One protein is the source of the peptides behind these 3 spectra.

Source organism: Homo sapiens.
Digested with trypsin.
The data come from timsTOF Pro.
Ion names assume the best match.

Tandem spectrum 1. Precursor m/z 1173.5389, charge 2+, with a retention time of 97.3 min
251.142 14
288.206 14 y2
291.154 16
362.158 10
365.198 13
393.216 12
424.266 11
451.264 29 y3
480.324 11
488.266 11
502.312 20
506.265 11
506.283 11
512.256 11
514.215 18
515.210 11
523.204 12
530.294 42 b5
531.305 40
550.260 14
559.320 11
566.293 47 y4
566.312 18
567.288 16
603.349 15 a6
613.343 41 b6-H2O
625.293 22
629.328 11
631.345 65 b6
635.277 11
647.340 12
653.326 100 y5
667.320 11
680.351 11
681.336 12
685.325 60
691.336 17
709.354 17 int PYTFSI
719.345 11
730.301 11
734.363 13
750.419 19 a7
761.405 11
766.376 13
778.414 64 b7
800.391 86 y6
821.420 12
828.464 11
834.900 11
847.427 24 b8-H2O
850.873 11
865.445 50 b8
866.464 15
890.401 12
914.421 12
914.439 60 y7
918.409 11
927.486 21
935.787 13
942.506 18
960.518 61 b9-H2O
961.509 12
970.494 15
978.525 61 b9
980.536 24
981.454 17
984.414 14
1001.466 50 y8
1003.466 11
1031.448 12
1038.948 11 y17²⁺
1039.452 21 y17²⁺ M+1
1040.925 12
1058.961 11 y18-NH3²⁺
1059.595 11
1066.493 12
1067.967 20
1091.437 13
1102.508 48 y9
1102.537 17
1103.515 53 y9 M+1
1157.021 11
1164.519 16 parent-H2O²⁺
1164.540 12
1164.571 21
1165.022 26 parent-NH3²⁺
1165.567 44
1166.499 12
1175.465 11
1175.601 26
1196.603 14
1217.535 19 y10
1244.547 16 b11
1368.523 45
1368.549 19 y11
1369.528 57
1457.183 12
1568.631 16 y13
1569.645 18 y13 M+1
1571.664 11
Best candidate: VLGPYTFSIC[Trioxidation]DTSNFSDYIR
Estimated confidence: high

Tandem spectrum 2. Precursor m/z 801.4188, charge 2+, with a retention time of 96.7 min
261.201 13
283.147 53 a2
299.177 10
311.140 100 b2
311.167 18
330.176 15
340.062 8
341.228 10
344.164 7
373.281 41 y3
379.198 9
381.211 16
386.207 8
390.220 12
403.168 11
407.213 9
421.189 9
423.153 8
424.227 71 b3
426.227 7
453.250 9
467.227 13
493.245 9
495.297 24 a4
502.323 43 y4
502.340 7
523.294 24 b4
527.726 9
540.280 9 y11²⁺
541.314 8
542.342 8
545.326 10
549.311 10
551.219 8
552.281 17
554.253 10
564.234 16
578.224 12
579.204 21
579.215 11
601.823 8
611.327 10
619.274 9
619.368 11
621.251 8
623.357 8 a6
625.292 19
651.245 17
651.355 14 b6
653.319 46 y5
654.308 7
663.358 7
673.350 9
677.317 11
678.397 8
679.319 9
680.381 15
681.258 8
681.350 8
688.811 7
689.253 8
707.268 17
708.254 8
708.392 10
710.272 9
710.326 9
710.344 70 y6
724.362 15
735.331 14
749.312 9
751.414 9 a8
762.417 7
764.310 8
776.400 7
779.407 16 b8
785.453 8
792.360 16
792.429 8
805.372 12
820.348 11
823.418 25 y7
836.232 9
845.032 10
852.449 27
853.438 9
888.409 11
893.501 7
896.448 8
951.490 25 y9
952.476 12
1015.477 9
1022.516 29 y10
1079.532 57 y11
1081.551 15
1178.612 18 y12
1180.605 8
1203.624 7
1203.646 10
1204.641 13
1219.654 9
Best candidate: YFLVGAGAIGC[Trioxidation]ELLK
Estimated confidence: high

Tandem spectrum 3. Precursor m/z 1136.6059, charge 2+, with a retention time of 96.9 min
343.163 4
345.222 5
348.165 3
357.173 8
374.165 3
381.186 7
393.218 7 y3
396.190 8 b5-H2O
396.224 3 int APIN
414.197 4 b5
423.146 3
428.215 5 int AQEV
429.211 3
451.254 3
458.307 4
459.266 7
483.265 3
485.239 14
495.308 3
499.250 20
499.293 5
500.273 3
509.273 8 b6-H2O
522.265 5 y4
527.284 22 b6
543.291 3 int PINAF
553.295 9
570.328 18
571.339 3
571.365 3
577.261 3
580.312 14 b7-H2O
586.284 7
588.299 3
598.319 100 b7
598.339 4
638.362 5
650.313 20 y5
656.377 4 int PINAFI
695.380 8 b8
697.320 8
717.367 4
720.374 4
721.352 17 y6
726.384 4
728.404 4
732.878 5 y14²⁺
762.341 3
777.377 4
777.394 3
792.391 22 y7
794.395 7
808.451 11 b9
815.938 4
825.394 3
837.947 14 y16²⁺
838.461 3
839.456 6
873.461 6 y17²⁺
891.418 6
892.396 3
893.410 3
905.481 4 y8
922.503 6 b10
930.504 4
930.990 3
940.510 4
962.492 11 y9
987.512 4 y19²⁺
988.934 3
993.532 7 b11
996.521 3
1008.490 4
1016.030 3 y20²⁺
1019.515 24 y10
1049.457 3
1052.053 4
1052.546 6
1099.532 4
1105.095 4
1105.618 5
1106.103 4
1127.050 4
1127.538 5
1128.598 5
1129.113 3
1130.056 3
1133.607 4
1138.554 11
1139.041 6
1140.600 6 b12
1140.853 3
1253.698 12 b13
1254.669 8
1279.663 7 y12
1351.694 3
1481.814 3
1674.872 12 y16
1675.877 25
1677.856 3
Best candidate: VAAGDLAPINAFIGGLAAQEVM[Oxidation]K
Estimated confidence: very high

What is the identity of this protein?
Ubiquitin-like modifier-activating enzyme 1 (UBA1, P22314).

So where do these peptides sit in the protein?
VLGPYTFSICDTSNFSDYIR (269-288), VAAGDLAPINAFIGGLAAQEVMK (389-411), YFLVGAGAIGCELLK (471-485).

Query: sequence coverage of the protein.
58 of 1058 amino acid residues (5%).